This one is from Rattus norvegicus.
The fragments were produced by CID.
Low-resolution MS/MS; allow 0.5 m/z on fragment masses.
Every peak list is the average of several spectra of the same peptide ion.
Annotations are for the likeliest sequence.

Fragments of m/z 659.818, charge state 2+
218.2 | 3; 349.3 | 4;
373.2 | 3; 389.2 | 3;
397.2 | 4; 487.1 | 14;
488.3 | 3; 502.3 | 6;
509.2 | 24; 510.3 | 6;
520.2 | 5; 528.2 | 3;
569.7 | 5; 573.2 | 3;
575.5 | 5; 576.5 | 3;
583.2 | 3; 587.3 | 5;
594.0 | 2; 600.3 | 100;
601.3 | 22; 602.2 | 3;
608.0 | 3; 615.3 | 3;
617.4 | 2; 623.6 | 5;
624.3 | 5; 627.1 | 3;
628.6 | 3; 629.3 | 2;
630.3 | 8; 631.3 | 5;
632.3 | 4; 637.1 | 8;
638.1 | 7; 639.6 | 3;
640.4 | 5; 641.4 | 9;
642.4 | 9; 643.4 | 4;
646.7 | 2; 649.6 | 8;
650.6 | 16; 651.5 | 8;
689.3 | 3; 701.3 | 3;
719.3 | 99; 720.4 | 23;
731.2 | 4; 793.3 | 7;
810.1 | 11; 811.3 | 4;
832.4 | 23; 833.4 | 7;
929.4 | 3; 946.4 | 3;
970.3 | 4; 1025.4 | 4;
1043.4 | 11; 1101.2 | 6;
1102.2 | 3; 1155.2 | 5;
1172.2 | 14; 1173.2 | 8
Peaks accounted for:
y2 +AK	218.2
y3 +M	349.3
y4 +C[+57.0215]	509.2
y6 +PI	719.3
y7 +L	832.4
y8 +N	946.4
b4	373.2
b5 +N	487.1
b6 +L	600.3
b8 +PI	810.1
b9 +C[+57.0215]	970.3
b11 +MA	1172.2
y8-NH3	929.4
b6-NH3	583.2
b8-NH3	793.3
precursor-H2O²⁺	650.6
b5+i	488.3
y4+i	510.3
b6+i	601.3
y6+i	720.4
y7+i	833.4
b11+i	1173.2
Proposed peptide: Q[-17.0265]GFGNLPIC[+57.0215]MAK (0.99)
Modifications: cyclisation to pyroglutamate on Q1 and carbamidomethylation on C9
Formula: C58H91N15O16S2
Intensity explained: 67%
Protein match: C-1-tetrahydrofolate synthase, cytoplasmic (Mthfd1, P27653)
Position in protein: 855-866